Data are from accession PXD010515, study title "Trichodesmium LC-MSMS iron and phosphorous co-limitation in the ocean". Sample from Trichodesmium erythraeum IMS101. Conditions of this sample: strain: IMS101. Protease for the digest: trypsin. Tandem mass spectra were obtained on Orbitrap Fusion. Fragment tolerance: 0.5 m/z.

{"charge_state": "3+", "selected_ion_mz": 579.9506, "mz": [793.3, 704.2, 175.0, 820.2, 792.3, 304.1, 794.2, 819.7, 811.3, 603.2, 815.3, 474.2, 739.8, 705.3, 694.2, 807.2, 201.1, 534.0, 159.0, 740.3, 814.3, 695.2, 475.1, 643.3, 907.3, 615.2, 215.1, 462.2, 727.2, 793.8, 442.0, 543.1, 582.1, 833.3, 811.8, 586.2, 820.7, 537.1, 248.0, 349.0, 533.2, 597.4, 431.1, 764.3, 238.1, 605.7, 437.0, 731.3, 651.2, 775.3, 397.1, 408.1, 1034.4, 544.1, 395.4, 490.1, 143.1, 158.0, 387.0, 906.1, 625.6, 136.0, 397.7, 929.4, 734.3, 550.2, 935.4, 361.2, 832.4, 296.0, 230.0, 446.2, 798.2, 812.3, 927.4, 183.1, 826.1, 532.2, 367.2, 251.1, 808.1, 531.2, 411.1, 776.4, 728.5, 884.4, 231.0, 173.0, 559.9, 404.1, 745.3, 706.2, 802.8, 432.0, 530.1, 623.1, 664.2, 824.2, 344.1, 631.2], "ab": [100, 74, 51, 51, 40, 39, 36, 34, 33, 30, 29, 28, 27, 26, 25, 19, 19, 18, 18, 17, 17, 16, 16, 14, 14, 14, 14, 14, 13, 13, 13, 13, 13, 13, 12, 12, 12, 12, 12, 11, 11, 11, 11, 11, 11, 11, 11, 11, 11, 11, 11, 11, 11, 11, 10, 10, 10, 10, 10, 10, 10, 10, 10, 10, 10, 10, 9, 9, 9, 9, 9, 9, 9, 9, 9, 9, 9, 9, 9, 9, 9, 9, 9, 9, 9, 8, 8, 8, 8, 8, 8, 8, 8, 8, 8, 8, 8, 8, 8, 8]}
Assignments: 175.0 y(1) +R, 474.2 y(3) +IW, 603.2 y(4) +E, 704.2 y(5) +T, 832.4 y(6) +Q, 739.8 y(11)++, 820.2 y(12)++ +C[Carbamidomethyl], 531.2 b(4), 793.3 b(6) +FD, 397.1 b(6)++, 1034.4 b(8) +LQ, 158.0 y(1)-NH3, 344.1 y(2)-NH3, 586.2 y(4)-NH3, 159.0 imm(W), 705.3 y(5) M+1
Putative peptide: VC[Carbamidomethyl]DRFDLQTEIWR
P(correct): 99%
Alternatives: none
PTMs: carbamidomethylation on C2
Intensity explained: 31%
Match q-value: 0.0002
Protein match: Uncharacterized protein (Tery_2373, Q112I1)
Organism: Trichodesmium erythraeum
Measured neutral mass: 1736.830 Da
Order not shown by the fragments: D3-R4, F5-D6, I11-W12